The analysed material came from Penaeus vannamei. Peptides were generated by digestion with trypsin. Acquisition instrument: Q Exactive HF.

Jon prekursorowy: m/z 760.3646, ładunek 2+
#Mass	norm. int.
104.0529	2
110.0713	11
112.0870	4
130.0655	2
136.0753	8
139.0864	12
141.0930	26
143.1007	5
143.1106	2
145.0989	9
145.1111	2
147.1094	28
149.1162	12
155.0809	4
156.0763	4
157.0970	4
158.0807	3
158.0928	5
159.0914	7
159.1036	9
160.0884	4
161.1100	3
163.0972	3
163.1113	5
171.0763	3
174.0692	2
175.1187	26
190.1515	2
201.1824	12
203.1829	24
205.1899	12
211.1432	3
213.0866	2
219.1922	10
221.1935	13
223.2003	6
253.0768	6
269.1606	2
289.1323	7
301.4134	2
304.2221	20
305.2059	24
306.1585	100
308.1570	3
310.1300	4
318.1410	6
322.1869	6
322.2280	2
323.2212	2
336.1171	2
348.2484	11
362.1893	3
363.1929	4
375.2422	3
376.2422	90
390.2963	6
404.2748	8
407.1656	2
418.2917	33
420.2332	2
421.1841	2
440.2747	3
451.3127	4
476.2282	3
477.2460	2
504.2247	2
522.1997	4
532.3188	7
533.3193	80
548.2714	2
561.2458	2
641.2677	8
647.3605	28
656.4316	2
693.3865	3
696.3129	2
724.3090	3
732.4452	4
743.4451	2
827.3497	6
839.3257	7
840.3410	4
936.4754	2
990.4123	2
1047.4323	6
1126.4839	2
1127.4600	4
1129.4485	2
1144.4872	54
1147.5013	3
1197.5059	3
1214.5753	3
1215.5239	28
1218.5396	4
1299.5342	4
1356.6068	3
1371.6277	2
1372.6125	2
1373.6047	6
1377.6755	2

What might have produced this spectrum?
1) (+304.21)-APGYWGYDMR, 99%

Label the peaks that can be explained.
y1	175.1187
y2	306.1585
y3	421.1841
y5	641.2677
y6	827.3497
y7	990.4123
y8	1047.4323
y9	1144.4872
b4	693.3865
b8	1214.5753
y1-NH3	158.0928
y2-NH3	289.1323
y9-H2O	1126.4839
y9-NH3	1127.4600
internal-GYD	336.1171
internal-PGYW	504.2247
internal-WGYD	522.1997
internal-PGYWG	561.2458
internal-PGYWGY	724.3090
M immonium	104.0529
R-NH3 immonium	112.0870
Y immonium	136.0753
W immonium	159.0914